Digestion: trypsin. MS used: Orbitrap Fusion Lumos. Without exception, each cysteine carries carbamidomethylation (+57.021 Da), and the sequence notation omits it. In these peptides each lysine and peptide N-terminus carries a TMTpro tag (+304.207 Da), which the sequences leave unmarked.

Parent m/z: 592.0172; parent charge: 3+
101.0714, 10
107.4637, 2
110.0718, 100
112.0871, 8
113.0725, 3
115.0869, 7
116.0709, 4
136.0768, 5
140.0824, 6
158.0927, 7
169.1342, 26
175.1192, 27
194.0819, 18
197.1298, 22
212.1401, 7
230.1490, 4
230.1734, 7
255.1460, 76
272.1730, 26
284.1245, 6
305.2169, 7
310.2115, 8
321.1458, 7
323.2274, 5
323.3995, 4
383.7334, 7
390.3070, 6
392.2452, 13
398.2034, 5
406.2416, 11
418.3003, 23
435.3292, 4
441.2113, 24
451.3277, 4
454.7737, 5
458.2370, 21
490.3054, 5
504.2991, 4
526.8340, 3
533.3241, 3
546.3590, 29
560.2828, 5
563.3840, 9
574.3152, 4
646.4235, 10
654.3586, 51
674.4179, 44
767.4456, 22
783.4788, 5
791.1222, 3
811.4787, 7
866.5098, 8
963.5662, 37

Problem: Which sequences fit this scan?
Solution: LQQHPVLPVPGER
Confidence in the match: very strong

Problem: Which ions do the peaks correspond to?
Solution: 175.1192 = y1, 458.2370 = y4, 654.3586 = y6, 767.4456 = y7, 866.5098 = y8, 963.5662 = y9, 418.3003 = b1, 546.3590 = b2, 674.4179 = b3, 811.4787 = b4, 406.2416 = b4(2+), 454.7737 = b5(2+), 504.2991 = b6(2+), 158.0927 = y1-NH3, 441.2113 = y4-NH3, 390.3070 = a1, 646.4235 = a3, 783.4788 = a4, 169.1342 = int PV-CO, 197.1298 = int PV, 284.1245 = int PGE, 310.2115 = int PVL, 101.0714 = imm(Q), 110.0718 = imm(H), 112.0871 = imm(R-NH3), 305.2169 = intact tag